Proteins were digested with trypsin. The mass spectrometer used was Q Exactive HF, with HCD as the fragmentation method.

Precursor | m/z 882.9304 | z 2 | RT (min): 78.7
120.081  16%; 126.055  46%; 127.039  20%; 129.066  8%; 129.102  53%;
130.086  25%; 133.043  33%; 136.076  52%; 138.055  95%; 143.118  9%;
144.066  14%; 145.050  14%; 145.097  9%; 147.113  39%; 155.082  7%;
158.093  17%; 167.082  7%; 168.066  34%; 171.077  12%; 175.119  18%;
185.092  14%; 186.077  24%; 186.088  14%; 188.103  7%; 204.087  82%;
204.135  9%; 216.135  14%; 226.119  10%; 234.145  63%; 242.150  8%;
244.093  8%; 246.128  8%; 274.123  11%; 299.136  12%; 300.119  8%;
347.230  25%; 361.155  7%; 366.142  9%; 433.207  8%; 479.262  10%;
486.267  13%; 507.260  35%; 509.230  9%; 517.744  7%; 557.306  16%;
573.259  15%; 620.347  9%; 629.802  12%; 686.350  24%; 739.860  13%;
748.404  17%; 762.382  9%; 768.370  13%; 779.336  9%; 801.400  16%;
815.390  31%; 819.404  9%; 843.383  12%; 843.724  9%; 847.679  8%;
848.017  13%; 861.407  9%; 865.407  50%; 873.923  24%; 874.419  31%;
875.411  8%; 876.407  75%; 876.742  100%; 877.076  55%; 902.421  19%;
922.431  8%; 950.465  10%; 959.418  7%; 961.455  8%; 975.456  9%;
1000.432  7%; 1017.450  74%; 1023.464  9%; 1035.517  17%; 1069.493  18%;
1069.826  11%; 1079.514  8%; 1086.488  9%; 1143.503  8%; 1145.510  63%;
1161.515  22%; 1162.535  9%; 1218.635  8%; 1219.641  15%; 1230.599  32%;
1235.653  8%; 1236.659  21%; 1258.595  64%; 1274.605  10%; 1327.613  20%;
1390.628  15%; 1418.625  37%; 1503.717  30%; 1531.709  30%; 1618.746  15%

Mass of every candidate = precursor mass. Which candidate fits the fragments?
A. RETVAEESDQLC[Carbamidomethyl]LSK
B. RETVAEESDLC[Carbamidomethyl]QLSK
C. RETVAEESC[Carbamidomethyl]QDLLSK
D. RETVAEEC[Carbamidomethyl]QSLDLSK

(A)
b and y ions matched: 22 for A, 16 for B, 13 for C and 12 for D.

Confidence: 99%
Assignments:
y1-H2O 129.102
y1-NH3 130.086
imm C(cam) 133.043
y1 147.113
y2-H2O 216.135
y2 234.145
y3 347.230
C[Carbamidomethyl]LS internal 361.155
b4 486.267
y4 507.260
b9++ 509.230
b5 557.306
b10++ 573.259
y5 620.347
b11++ 629.802
b6 686.350
y6 748.404
b7 815.390
prec-H2O++ 873.923
prec-NH3++ 874.419
b8 902.421
y8 950.465
b9-NH3 1000.432
b9 1017.450
y9 1079.514
b10 1145.510
a11 1230.599
b11 1258.595
a12 1390.628
b12 1418.625
a13 1503.717
b13 1531.709
b14 1618.746